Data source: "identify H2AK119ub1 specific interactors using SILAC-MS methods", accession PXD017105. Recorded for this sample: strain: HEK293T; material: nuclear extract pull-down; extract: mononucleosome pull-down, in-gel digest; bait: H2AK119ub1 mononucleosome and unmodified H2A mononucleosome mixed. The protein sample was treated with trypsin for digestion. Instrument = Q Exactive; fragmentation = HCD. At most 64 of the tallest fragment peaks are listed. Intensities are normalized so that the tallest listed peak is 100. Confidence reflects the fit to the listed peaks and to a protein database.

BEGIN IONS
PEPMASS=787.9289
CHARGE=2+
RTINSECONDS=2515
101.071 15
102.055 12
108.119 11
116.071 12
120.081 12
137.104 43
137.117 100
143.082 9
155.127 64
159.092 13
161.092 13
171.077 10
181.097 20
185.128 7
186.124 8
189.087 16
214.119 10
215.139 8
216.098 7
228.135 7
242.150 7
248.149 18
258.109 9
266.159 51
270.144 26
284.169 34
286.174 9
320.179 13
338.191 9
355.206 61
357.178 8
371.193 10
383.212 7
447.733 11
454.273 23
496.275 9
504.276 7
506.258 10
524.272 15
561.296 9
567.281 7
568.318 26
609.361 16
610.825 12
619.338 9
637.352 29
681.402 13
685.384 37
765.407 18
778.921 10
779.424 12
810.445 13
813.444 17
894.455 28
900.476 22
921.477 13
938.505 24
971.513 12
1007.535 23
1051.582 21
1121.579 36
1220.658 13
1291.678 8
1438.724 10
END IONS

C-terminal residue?
It is lysine (K).

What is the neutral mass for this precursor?
It comes to 1573.843 Da, via (m/z − 1.00728) × 2.

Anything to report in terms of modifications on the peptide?
Yes, as follows: a heavy SILAC label on K1 and a heavy SILAC label on K14.

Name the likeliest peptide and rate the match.
K[+8.0142]GGSWIQEINVAEK[+8.0142] (99%)

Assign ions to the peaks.
m/z 155.127: y1
m/z 284.169: y2
m/z 355.206: y3
m/z 454.273: y4
m/z 568.318: y5
m/z 681.402: y6
m/z 810.445: y7
m/z 938.505: y8
m/z 1051.582: y9
m/z 619.338: y10²⁺
m/z 1438.724: y13
m/z 338.191: b4
m/z 524.272: b5
m/z 637.352: b6
m/z 765.407: b7
m/z 383.212: b7²⁺
m/z 894.455: b8
m/z 447.733: b8²⁺
m/z 1007.535: b9
m/z 504.276: b9²⁺
m/z 1121.579: b10
m/z 561.296: b10²⁺
m/z 1220.658: b11
m/z 610.825: b11²⁺
m/z 1291.678: b12
m/z 137.117: y1-H2O
m/z 266.159: y2-H2O
m/z 921.477: y8-NH3
m/z 320.179: b4-H2O
m/z 506.258: b5-H2O
m/z 496.275: a5
m/z 609.361: a6
m/z 778.921: p-H2O²⁺
m/z 779.424: p-NH3²⁺
m/z 186.124: internal NV-CO
m/z 214.119: internal NV
m/z 228.135: internal IN
m/z 242.150: internal IQ
m/z 258.109: internal QE
m/z 357.178: internal EIN
m/z 371.193: internal IQE
m/z 101.071: imm. Q
m/z 102.055: imm. E
m/z 159.092: imm. W

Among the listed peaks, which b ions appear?
b4, b5, b6, b7, b8, b9, b10, b11 and b12.

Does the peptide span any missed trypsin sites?
None.